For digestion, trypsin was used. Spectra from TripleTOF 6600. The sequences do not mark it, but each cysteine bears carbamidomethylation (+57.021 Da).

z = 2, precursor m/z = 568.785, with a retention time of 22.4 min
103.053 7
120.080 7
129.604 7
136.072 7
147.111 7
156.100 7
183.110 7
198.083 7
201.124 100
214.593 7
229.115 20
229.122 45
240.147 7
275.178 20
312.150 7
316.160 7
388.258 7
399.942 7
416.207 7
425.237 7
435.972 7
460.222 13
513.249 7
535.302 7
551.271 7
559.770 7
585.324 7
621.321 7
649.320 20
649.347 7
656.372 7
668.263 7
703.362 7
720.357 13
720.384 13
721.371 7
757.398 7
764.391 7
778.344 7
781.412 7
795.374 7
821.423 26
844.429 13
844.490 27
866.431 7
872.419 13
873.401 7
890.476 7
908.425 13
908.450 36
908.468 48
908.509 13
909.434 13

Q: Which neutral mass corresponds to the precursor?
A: With 1.00728 as the proton mass, (m/z − 1.00728) × 2 = 1135.555 Da.

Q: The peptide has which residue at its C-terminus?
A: K, lysine.

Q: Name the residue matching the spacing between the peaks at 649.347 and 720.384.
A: Gap of 71.037 observed, consistent with residue mass 71.037 for alanine (A).

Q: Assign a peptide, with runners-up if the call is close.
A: DLSTANM(+15.99)IGAK, probability 99%

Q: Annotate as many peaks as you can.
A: y1 = 147.111, a2 = 201.124, b2 = 229.115, y3 = 275.178, b3 = 316.160, y4 = 388.258, y5 = 535.302, parent-H2O 2+ = 559.770, y6 = 649.347, y7-CH4SO = 656.372, y7-NH3 = 703.362, y7 = 720.384, y8 = 821.423, b8-H2O = 844.429, y9-H2O = 890.476, y9 = 908.450